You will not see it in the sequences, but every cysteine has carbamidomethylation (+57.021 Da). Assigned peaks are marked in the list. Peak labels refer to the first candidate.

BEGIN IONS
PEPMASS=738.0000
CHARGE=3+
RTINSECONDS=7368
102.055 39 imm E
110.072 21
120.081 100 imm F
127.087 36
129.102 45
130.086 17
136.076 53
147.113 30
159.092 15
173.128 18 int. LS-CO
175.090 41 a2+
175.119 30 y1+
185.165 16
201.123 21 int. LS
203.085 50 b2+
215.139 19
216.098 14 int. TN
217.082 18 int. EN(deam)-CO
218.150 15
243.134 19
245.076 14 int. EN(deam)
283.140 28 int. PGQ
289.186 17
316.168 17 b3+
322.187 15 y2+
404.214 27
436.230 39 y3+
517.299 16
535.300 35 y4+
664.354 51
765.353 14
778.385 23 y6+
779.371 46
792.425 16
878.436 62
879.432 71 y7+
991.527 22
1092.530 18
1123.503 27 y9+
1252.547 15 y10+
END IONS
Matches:
  AMLSGPGQFAEN(deam)ETNEVNFR (prob. 0.98)
Mods: deamidation on N12
Share of listed intensity explained: 52%
Bond coverage: 10 of 19
Protein: Elongin-C (ELOC, Q15369)
Protein positions: 44-63
Stretches of unproven order: A1-M2, S4-A10, N12-E13, N15-E16

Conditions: The specimen is from Homo sapiens. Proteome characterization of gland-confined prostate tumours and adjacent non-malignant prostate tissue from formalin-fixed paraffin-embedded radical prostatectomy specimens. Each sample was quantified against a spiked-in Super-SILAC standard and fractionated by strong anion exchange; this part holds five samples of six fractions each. Sample details: material: prostate tissue, formalin-fixed paraffin-embedded; method: Super-SILAC spike-in standard, SAX fractionation, Q Exactive; extract: whole cell protein extract, FASP digest. Peptides were generated by digestion with trypsin. Fragmentation was carried out by HCD.